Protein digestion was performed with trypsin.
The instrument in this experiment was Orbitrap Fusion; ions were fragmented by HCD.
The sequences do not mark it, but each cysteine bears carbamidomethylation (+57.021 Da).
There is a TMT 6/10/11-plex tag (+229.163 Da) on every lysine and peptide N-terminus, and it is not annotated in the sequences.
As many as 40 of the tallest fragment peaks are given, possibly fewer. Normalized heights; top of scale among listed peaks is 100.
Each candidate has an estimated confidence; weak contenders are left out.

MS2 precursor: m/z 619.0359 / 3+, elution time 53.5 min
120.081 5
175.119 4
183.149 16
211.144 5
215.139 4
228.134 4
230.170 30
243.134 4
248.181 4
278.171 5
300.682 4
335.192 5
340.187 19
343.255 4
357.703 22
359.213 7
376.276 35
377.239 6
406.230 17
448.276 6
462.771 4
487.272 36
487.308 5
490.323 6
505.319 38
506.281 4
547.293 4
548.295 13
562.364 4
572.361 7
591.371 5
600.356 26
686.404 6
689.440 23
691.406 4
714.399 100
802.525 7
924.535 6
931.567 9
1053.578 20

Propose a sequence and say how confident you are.
EQINPLEIALEK (near certain, 99%)

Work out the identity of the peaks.
- 714.399: b4
- 505.319: y2
- 487.272: b2
- 376.276: y1
- 230.170: intact tag
- 600.356: b3
- 689.440: y4
- 1053.578: b7
- 340.187: internal PLE
- 183.149: internal PL-CO
- 931.567: y6
- 572.361: a3
- 802.525: y5
- 359.213: b1
- 686.404: a4
- 924.535: b6
- 211.144: internal PL
- 487.308: y2-H2O
- 215.139: internal LE-CO
- 228.134: internal IN
- 243.134: internal LE

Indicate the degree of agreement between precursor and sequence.
The calculated value is m/z 619.0362, and the resulting error is -0.5 ppm.

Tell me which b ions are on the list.
b1, b2, b3, b4, b6 and b7.

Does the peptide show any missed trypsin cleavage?
No, none.